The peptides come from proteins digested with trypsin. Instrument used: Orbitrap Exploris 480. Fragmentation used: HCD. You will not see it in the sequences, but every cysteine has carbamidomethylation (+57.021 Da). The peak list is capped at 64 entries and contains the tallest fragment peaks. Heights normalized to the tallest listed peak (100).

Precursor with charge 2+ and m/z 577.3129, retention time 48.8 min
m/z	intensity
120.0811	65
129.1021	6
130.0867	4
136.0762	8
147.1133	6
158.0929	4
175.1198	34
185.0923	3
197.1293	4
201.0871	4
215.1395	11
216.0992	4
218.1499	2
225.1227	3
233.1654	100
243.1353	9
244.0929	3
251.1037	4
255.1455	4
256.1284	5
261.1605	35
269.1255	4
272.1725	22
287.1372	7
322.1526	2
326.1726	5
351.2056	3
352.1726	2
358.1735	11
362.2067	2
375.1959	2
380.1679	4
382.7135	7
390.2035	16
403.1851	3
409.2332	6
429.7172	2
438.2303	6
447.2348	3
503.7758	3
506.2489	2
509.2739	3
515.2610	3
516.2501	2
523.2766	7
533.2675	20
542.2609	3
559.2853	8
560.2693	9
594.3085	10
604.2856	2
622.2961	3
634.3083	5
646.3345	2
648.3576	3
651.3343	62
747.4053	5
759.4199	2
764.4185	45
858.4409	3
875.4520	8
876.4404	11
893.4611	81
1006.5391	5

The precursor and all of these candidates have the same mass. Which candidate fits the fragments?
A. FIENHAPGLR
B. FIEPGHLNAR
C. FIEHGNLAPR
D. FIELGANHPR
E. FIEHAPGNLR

D

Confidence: 0.99
Assigned peaks:
175.1198 → y1
272.1725 → y2
409.2332 → y3
523.2766 → y4
594.3085 → y5
651.3343 → y6
326.1726 → y6(2+)
764.4185 → y7
382.7135 → y7(2+)
893.4611 → y8
447.2348 → y8(2+)
1006.5391 → y9
503.7758 → y9(2+)
261.1605 → b2
390.2035 → b3
158.0929 → y1-17
255.1455 → y2-17
506.2489 → y4-17
634.3083 → y6-17
875.4520 → y8-18
876.4404 → y8-17
438.2303 → y8-18(2+)
233.1654 → a2
362.2067 → a3
215.1395 → int(IE-28)
225.1227 → int(IE-18)
243.1353 → int(IE)
380.1679 → int(GANH)
120.0811 → imm. F